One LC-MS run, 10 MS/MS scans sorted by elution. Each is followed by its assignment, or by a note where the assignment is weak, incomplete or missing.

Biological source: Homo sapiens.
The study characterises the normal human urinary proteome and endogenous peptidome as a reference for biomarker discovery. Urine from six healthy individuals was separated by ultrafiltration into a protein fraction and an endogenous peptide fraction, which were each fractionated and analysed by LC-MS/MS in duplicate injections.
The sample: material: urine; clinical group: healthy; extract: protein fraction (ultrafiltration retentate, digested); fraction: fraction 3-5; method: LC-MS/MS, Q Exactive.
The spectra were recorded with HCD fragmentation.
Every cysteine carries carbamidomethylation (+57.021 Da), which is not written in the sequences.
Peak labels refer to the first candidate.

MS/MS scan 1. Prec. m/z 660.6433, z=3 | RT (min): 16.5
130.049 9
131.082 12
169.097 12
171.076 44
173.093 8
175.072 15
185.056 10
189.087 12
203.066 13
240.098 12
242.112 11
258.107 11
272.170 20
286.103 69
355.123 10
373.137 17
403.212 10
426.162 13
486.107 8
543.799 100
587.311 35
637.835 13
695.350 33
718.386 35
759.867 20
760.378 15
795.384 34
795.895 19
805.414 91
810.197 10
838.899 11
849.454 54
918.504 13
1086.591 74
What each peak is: 169.097 int. PA, 171.076 int. ST-H2O, 175.072 a2, 185.056 b2-H2O, 189.087 int. ST, 203.066 b2, 272.170 y2, 286.103 b3-H2O, 373.137 b4-H2O, 403.212 y8^2+, 543.799 y11^2+, 587.311 y12^2+, 637.835 y13^2+, 695.350 y14^2+, 718.386 y7, 759.867 y15^2+, 795.384 y16^2+, 805.414 y8, 838.899 y17^2+, 918.504 y9, 1086.591 y11
Suggested sequence: DSTSAEDTSPALSSGSSKPR - 0.99
Calculated mass: 1978.9080 Da
Bonds covered: 12 of 19
Protein match: CMRF35-like molecule 9 (CD300LG, Q6UXG3)
Protein positions: 221-240
Species: Homo sapiens

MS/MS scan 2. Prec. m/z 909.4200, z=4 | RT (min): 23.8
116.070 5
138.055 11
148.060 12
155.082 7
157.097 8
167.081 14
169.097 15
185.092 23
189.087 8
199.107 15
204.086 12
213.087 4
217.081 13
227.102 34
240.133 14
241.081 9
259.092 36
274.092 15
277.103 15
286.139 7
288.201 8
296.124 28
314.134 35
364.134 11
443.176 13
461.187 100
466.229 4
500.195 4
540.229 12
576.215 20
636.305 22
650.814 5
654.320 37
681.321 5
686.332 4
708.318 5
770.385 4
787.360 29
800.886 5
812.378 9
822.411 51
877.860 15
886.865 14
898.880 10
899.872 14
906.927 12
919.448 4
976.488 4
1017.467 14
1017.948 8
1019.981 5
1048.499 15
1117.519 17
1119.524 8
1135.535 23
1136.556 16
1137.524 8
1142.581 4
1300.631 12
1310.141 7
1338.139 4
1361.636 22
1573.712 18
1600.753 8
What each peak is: 148.060 y1, 155.082 int. GP, 157.097 int. SP-CO, 167.081 int. SP-H2O, 169.097 int. PA, 185.092 int. SP, 189.087 int. ES-CO, 199.107 int. TP, 213.087 int. DP, 217.081 int. ES, 227.102 int. PE, 240.133 int. PAA, 259.092 y2-H2O, 277.103 y2, 296.124 int. PES-H2O, 314.134 int. PES, 364.134 y3, 443.176 y4-H2O, 461.187 y4, 466.229 int. PEPAA, 500.195 int. PEASD, 540.229 int. PESPE, 576.215 y5, 636.305 b6-H2O, 654.320 b6, 681.321 b13^2+, 800.886 b16^2+, 822.411 b8, 1017.948 y19^2+, 1048.499 b10, 1117.519 b11-H2O, 1135.535 b11, 1137.524 y22^2+, 1300.631 b25-H2O^2+, 1338.139 b26^2+, 1361.636 b13, 1600.753 b16
Suggested sequence: SQTHSLPAPESPEPAAPPRPQTPEN[Deamidated]GPEASDPSEE - 0.65; SQTHSLPAPESPEPAAPPRPQTPENGPEASDPSEE at M+1 - 0.15; SQTHSLPAPESPEPAAPPRPQ[Deamidated]TPENGPEASDPSEE - 0.10
Protein match: Neurosecretory protein VGF (VGF, O15240)
Protein positions: 121-155
Species: Homo sapiens

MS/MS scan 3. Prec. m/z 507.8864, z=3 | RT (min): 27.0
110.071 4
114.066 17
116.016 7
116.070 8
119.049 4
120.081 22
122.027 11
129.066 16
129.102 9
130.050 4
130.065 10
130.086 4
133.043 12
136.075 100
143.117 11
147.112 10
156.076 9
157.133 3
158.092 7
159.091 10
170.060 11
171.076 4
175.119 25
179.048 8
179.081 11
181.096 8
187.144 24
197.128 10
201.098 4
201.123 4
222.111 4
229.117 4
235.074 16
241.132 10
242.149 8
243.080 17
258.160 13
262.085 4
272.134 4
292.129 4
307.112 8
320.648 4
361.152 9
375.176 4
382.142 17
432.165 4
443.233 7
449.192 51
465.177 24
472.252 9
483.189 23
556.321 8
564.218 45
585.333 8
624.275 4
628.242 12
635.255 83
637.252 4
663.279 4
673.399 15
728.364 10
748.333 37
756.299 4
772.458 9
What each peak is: 120.081 immonium F, 133.043 immonium C(cam), 136.075 immonium Y, 158.092 y1-NH3, 171.076 b2-CH4SO, 175.119 y1, 235.074 b2, 242.149 int. QI, 272.134 y2-NH3, 292.129 int. YQ, 382.142 b3, 432.165 y3-NH3, 449.192 y3, 465.177 b4-H2O, 483.189 b4, 564.218 y4, 628.242 b5-H2O, 635.255 y5, 748.333 y6, 756.299 b6-H2O
Suggested sequence: M[Oxidation]SFTYQIADCNR - 0.99
Calculated mass: 1520.6388 Da
Bonds covered: 8 of 11
Protein match: Cubilin (CUBN, O60494)
Protein positions: 3386-3397
Species: Homo sapiens

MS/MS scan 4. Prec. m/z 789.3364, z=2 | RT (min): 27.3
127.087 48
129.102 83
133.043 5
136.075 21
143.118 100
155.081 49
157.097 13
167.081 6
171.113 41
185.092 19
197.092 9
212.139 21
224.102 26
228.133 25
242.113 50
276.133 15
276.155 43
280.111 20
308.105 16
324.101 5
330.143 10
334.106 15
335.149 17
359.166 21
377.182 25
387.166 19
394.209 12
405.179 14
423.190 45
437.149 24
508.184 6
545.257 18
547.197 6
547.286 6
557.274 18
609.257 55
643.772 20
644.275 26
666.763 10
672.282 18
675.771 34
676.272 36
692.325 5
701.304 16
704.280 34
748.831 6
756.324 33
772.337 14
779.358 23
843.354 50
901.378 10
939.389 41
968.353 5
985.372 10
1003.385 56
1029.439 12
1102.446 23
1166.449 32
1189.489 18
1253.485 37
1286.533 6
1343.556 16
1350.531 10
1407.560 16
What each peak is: 127.087 int. GP-CO, 133.043 immonium C(cam), 136.075 immonium Y, 143.118 a2, 155.081 int. GP, 157.097 int. PS-CO, 167.081 int. PS-H2O, 171.113 b2, 185.092 int. PS, 224.102 int. GPS-H2O, 228.133 b3, 242.113 int. GPS, 276.155 y2, 324.101 int. YC, 334.106 int. GEM[Oxidation], 394.209 b5-H2O, 405.179 y3-H2O, 423.190 y3, 508.184 int. PSYC, 545.257 y5-CH4SO, 557.274 b6-H2O, 609.257 y5, 643.772 y11-CH4SO^2+, 644.275 y11-CH4SO^2+ 13C, 666.763 y11-H2O^2+, 672.282 y12-CH4SO^2+, 675.771 y11^2+, 676.272 y11^2+ 13C, 692.325 y6-CH4SO, 704.280 y12^2+, 756.324 y6, 779.358 y7-CH4SO, 843.354 y7, 939.389 y8-CH4SO, 985.372 y8-H2O, 1003.385 y8, 1102.446 y9-CH4SO, 1166.449 y9, 1189.489 y10-CH4SO, 1253.485 y10, 1286.533 y11-CH4SO, 1343.556 y12-CH4SO, 1350.531 y11, 1407.560 y12
Suggested sequence: GLGPSYCSFGEM[Oxidation]KE - 0.99
Calculated mass: 1576.6538 Da
Bonds covered: 10 of 13
Protein match: Follitropin subunit beta (FSHB, P01225)
Protein positions: 116-129
Species: Homo sapiens

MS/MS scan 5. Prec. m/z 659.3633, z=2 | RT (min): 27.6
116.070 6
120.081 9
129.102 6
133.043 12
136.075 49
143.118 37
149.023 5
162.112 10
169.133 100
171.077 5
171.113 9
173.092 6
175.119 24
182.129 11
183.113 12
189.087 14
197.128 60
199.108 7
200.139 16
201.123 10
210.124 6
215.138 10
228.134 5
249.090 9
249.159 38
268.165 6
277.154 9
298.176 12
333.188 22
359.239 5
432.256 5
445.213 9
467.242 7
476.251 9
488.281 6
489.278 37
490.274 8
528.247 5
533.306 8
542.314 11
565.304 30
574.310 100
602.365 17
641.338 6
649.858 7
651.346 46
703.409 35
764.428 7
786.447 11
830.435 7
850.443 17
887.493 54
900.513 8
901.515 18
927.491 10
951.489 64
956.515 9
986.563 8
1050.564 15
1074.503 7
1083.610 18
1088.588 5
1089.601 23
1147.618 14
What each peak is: 143.118 a2, 171.113 b2, 175.119 y1, 268.165 b3, 298.176 int. PVT, 333.188 y3, 432.256 y4, 445.213 int. PVTM[Oxidation], 467.242 y9-H2O^2+, 476.251 y9^2+, 489.278 y5, 542.314 y11-CH4SO^2+, 565.304 y11-H2O^2+, 574.310 y11^2+, 602.365 y6, 703.409 y7, 786.447 y8-CH4SO, 850.443 y8, 887.493 y9-CH4SO, 951.489 y9, 986.563 y10-CH4SO, 1050.564 y10, 1083.610 y11-CH4SO, 1147.618 y11
Suggested sequence: GIPVTM[Oxidation]TIGVGTR - 0.99
Calculated mass: 1316.7122 Da
Bonds covered: 10 of 12
Protein match: E3 ubiquitin-protein ligase RNF149 (RNF149, Q8NC42)
Protein positions: 178-190
Species: Homo sapiens

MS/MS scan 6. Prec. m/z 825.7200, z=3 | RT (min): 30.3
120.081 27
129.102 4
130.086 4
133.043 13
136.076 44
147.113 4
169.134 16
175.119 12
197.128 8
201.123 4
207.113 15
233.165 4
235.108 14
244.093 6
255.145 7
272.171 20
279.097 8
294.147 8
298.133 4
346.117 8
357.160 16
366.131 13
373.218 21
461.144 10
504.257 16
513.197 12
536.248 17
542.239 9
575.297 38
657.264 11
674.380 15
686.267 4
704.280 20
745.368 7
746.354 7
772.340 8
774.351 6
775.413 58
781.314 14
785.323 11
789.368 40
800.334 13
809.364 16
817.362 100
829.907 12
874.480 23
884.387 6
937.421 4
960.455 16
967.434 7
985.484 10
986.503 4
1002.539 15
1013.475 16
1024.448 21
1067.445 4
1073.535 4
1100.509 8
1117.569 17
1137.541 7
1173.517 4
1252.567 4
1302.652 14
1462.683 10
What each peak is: 133.043 immonium C(cam), 169.134 int. PV-CO, 175.119 y1, 197.128 int. PV, 201.123 int. SI, 244.093 int. QD, 255.145 y2-NH3, 272.171 y2, 346.117 int. CGQ, 357.160 int. PVC, 373.218 y3, 461.144 int. CGQD, 504.257 y4, 542.239 int. PVCGQ, 575.297 y5, 657.264 int. PVCGQD, 686.267 b5-H2O, 704.280 b5, 775.413 y7, 789.368 a6, 800.334 b6-NH3, 817.362 b6, 829.907 y15^2+, 874.480 y8, 985.484 a8, 1002.539 y9, 1013.475 b8, 1117.569 y10, 1173.517 b9, 1302.652 y12, 1462.683 y13
Suggested sequence: [Carbamyl]-RQECSIPVCGQDQVTVAMTPR - 0.99
Calculated mass: 2474.1464 Da
Bonds covered: 13 of 20
Protein match: Prothrombin (F2, P00734)
Protein positions: 178-198
Species: Homo sapiens

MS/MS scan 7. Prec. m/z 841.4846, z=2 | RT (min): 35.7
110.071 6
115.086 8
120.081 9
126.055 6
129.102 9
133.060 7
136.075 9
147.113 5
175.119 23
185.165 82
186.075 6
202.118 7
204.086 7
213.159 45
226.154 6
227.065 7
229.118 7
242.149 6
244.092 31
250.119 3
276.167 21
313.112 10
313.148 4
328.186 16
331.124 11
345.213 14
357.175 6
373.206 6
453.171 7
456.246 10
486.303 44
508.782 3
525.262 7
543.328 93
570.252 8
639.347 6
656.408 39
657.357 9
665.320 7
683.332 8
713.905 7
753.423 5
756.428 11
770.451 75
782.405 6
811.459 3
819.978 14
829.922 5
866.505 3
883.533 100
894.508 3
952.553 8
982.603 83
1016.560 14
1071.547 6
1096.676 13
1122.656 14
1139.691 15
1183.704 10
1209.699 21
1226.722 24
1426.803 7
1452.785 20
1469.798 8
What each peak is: 175.119 y1, 185.165 a2, 213.159 b2, 229.118 int. ID, 244.092 int. DQ, 276.167 y2, 313.112 int. DQS-H2O, 328.186 b3, 331.124 int. DQS, 357.175 int. IDQ, 456.246 b4, 486.303 y4, 525.262 b5-H2O, 543.328 y5, 656.408 y6, 683.332 b6-NH3, 753.423 y7-NH3, 770.451 y7, 782.405 b7-NH3, 866.505 y8-NH3, 883.533 y8, 894.508 b8-H2O, 982.603 y9, 1122.656 y10-NH3, 1139.691 y10, 1209.699 y11-NH3, 1226.722 y11, 1452.785 y13-NH3, 1469.798 y13
Suggested sequence: VIDQSR[Deamidated]VLNLGPITR - 0.99
Calculated mass: 1680.9523 Da
Bonds covered: 12 of 14
Protein match: Uromodulin (UMOD, P07911)
Protein positions: 592-606
Species: Homo sapiens

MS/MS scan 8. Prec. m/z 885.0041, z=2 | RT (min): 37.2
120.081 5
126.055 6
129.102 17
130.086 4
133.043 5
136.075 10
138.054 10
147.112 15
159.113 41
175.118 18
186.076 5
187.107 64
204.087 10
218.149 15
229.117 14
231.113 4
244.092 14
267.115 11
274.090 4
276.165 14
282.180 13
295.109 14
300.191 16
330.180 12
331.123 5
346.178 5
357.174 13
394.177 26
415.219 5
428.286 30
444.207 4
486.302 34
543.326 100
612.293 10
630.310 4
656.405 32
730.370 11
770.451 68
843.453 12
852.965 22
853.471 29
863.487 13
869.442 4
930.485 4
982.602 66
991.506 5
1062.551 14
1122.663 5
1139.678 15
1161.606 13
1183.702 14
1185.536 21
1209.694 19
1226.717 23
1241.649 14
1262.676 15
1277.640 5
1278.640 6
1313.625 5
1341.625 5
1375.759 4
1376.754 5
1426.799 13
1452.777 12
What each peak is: 159.113 a2, 175.118 y1, 187.107 b2, 229.117 int. ID, 244.092 int. DQ, 276.165 y2, 282.180 b3-H2O, 300.191 b3, 331.123 int. DQS, 357.174 int. IDQ, 415.219 b4, 444.207 int. IDQS, 486.302 y4, 543.326 y5, 612.293 b6-H2O, 630.310 b6, 656.405 y6, 770.451 y7, 869.442 b8-NH3, 982.602 y9, 1122.663 y10-NH3, 1139.678 y10, 1209.694 y11-NH3, 1226.717 y11, 1452.777 y13-NH3
Suggested sequence: SVIDQSR[Deamidated]VLNLGPITR - 0.99
Calculated mass: 1767.9843 Da
Bonds covered: 12 of 15
Protein match: Uromodulin (UMOD, P07911)
Protein positions: 591-606
Species: Homo sapiens

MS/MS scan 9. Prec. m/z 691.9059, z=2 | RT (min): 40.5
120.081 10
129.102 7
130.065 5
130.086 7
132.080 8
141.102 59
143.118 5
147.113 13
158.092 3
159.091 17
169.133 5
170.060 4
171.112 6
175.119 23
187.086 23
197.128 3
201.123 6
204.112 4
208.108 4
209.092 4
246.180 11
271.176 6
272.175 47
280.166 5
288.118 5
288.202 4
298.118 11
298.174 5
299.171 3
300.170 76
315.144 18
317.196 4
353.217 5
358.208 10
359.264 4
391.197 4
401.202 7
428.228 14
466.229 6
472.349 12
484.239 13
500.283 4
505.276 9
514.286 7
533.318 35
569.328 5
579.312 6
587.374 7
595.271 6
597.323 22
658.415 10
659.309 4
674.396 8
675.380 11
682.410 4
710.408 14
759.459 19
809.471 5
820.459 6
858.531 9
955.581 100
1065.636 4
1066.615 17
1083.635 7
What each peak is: 129.102 y1-H2O, 130.086 y1-NH3, 147.113 y1, 159.091 immonium W, 169.133 int. PV-CO, 197.128 int. PV, 201.123 int. VT, 246.180 y2, 272.175 a2, 280.166 int. PVT-H2O, 288.118 int. TAD, 298.174 int. PVT, 300.170 b2, 315.144 int. WQ, 359.264 y3, 401.202 int. TADL, 428.228 b3, 472.349 y4, 484.239 int. PVTAD, 533.318 y10-H2O^2+, 587.374 y5, 597.323 int. PVTADL, 658.415 y6, 759.459 y7, 858.531 y8, 955.581 y9, 1065.636 y10-H2O, 1066.615 y10-NH3, 1083.635 y10
Suggested sequence: LWQPVTADLIVK - 0.99
Calculated mass: 1381.7969 Da
Bonds covered: 10 of 11
Protein match: Carboxypeptidase B2 (CPB2, Q96IY4)
Protein positions: 53-64
Species: Homo sapiens

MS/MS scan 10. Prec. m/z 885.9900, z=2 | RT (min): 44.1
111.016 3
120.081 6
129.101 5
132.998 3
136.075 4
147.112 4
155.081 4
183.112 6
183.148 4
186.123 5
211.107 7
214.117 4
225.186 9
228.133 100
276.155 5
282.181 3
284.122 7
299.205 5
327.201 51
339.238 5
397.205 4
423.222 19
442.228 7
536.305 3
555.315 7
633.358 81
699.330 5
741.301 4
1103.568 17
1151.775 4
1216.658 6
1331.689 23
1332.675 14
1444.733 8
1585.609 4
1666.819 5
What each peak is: 120.081 immonium F, 129.101 y1-H2O, 147.112 y1, 186.123 int. NV-CO, 211.107 b2-NH3, 214.117 int. NV, 228.133 b2, 276.155 y2, 299.205 a3, 327.201 b3, 423.222 y3, 442.228 int. NVID, 536.305 y4, 555.315 b5, 633.358 y5, 1103.568 y9, 1216.658 y10, 1331.689 y11
Suggested sequence: INVIDINDQIPIFEK - 0.99
Calculated mass: 1769.9564 Da
Bonds covered: 10 of 14
Protein match: Cadherin-17 (CDH17, Q12864)
Protein positions: 437-451
Species: Homo sapiens